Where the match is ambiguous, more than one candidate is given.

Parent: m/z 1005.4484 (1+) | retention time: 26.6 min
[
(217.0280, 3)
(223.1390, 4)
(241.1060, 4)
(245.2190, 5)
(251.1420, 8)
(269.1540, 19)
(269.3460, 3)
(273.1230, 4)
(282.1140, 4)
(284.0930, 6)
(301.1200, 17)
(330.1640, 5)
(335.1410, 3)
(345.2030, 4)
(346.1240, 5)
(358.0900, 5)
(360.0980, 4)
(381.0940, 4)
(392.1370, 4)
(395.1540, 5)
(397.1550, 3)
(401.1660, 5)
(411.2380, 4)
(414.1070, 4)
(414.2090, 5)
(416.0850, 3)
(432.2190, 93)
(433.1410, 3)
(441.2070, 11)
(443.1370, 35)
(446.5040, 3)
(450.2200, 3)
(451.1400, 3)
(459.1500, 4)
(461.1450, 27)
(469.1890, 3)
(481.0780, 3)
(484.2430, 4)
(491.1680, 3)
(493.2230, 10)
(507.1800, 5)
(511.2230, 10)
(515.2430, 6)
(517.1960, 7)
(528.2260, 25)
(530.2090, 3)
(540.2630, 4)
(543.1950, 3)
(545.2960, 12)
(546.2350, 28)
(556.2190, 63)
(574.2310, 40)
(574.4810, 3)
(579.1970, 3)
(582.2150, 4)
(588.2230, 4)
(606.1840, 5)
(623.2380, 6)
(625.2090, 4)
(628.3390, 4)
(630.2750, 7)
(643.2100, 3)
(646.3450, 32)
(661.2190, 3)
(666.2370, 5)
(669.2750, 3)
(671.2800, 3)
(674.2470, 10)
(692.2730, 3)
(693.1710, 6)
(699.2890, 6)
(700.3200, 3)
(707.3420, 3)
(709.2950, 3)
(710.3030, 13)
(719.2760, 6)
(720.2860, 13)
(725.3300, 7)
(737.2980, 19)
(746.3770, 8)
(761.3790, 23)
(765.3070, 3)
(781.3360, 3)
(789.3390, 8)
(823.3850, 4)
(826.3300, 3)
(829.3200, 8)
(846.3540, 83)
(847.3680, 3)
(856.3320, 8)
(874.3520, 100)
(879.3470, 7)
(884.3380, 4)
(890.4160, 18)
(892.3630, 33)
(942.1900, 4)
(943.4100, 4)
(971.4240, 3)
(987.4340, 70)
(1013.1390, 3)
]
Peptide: DEDTIYHL (prob. 99%)
Mods: none
Calculated mass: 1004.4451 Da
Bonds covered: 7 of 7
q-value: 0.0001
Source protein: S-adenosylmethionine synthase isoform type-2 (MAT2A, P31153)
Position in protein: 237-244
Precursor neutral mass: 1004.441 Da
Order taken from the database: none
Assignments: y2 = 269.1540, internal DTI = 330.1640, internal EDT = 346.1240, b3 = 360.0980, y3-18 = 414.2090, y3 = 432.2190, b4-18 = 443.1370, b4 = 461.1450, internal DTIY = 493.2230, y4 = 545.2960, a5 = 546.2350, b5-18 = 556.2190, b5 = 574.2310, y5-18 = 628.3390, y5 = 646.3450, a6 = 709.2950, b6-18 = 719.2760, b6 = 737.2980, y6 = 761.3790, a7 = 846.3540, a7 isotope = 847.3680, b7-18 = 856.3320, b7 = 874.3520, y7 = 890.4160, p-18 = 987.4340

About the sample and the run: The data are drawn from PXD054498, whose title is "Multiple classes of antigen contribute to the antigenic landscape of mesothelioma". Origin (species): Homo sapiens. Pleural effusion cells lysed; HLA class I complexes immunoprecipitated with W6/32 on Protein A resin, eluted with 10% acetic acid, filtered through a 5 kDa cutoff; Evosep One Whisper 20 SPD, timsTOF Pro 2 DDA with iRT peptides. Experimental condition: material: pleural effusion cells; clinical group: epithelioid malignant pleural mesothelioma; extract: HLA class I peptides (W6/32 immunoprecipitation). Digestion: none; peptides measured without protease treatment. MS instrument: Bruker Daltonics timsTOF series.